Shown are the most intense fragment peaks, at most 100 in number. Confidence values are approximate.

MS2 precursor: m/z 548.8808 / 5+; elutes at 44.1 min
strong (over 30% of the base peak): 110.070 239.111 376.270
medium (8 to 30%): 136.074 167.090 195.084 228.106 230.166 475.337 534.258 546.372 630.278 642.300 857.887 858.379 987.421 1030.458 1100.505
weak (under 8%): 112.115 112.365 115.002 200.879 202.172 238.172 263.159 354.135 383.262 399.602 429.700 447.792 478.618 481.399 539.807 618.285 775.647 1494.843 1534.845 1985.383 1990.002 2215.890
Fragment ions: 376.270 y1, 475.337 y2, 238.172 y2 2+, 546.372 y3, 239.111 b2, 354.135 b3, 630.278 b5, 110.070 Imm-H, 136.074 Imm-Y, 230.166 cleaved tag
Peptide call: THDLYIQSHISENREEIEAVK[TMT6plex]
Confidence in the match: 90%
Modifications: a TMT 6/10/11-plex tag on K21; Chemical formula: C116[13C]4H191N32[15N]O40; Calculated mass: 2739.4031 Da; Intensity explained: 51%; Backbone bonds with an ion: 6 of 20; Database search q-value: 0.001; Protein's organism: Mus musculus; Order not fixed by the main ion series: T1-H2, L4-Y5, I6-E18

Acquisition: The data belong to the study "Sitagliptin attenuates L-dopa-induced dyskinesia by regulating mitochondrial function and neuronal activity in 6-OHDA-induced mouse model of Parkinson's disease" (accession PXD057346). Taxon: Mus musculus. Recorded for this sample: run type: fraction series; material: striatum; mixed conditions: vehicle + L-dopa and sitagliptin + L-dopa; fraction: fraction 11. The proteins had been digested by trypsin. The instrument in this experiment was Orbitrap Exploris 240; ions were fragmented by HCD.